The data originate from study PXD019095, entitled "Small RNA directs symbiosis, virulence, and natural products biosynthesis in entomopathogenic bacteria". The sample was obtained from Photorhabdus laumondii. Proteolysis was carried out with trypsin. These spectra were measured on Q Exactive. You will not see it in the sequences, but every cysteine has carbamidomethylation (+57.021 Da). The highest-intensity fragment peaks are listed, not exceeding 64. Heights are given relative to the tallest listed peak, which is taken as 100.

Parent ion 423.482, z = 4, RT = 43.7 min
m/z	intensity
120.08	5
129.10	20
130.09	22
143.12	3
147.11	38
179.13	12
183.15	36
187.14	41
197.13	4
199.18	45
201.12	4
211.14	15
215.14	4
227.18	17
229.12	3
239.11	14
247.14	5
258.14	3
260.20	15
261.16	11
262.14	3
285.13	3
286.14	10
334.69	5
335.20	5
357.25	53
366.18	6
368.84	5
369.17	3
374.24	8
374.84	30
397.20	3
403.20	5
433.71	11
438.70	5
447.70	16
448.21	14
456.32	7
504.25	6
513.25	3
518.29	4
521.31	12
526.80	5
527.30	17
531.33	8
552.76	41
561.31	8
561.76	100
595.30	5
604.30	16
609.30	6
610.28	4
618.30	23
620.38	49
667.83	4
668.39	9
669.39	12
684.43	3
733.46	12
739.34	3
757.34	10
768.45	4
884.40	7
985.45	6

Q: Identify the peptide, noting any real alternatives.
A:
1. HTFSHFHLDIVPIK - high, 99%

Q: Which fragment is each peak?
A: 120.08 (immonium F) | 129.10 (y1-H2O+) | 130.09 (y1-NH3+) | 147.11 (y1+) | 179.13 (y3++) | 183.15 (PI-CO internal) | 197.13 (VP internal) | 201.12 (LD-CO internal) | 211.14 (PI internal) | 229.12 (LD internal) | 239.11 (b2+) | 260.20 (y2+) | 285.13 (HF internal) | 357.25 (y3+) | 366.18 (HLD internal) | 374.84 (b9+++) | 438.70 (b7-H2O++) | 447.70 (b7++) | 448.21 (b7++ iso1) | 456.32 (y4+) | 504.25 (b8++) | 513.25 (FHLD internal) | 552.76 (b9-H2O++) | 561.76 (b9++) | 609.30 (b10-H2O++) | 610.28 (b5+) | 618.30 (b10++) | 667.83 (b11++) | 684.43 (y6+) | 739.34 (b6-H2O+) | 757.34 (b6+)

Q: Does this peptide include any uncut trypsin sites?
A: No site was missed.

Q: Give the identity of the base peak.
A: What appears at m/z 561.76 is b9++, namely the first 9 residues (HTFSHFHLD), charge 2+.

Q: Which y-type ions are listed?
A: y1, y2, y3, y4 and y6.

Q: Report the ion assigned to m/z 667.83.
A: m/z 667.83: b11++, the first 11 residues (HTFSHFHLDIV), charge 2+.